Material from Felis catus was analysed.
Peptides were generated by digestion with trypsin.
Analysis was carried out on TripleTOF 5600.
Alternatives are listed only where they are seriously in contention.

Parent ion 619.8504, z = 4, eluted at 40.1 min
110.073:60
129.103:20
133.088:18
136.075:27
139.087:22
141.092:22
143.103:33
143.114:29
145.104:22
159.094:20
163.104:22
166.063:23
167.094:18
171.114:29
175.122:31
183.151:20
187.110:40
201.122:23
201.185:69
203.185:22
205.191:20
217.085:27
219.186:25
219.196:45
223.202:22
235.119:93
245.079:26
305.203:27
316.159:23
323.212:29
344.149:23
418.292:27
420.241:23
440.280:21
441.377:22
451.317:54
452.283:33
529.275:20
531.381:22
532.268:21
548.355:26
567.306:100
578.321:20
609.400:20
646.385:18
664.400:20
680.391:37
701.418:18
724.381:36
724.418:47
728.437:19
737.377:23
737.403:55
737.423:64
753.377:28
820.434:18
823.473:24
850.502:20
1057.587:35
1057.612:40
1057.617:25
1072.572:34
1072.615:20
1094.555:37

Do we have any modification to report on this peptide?
Yes. To be listed: an iTRAQ 8-plex tag on the N-terminus and an iTRAQ 8-plex tag on K17.

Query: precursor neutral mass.
Multiplying (m/z − 1.00728) by 4 gives a neutral mass of 2475.372 Da.

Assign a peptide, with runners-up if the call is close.
* [+304.2054]-FDLGLEDVLIPHVDASK[+304.2054]: confident, 99%

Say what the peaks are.
451.317 y1 +K[+304.2054]; 305.203 y3++ +AS; 724.418 y4 +D; 823.473 y5 +V; 1057.587 y7 +PH; 452.283 b1 +[+304.2054]-F; 567.306 b2 +D; 680.391 b3 +L; 737.423 b4 +G; 850.502 b5 +L; 1094.555 b7 +ED; 110.073 Imm-H

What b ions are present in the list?
b1, b2, b3, b4, b5 and b7.

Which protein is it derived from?
alpha-1,2-Mannosidase (MAN1A2, A0ABI7ZYN8), residues 66 to 82.

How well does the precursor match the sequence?
Calculated m/z 619.8531 implies an error of -4.4 ppm.

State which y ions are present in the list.
y1, y3, y4, y5 and y7.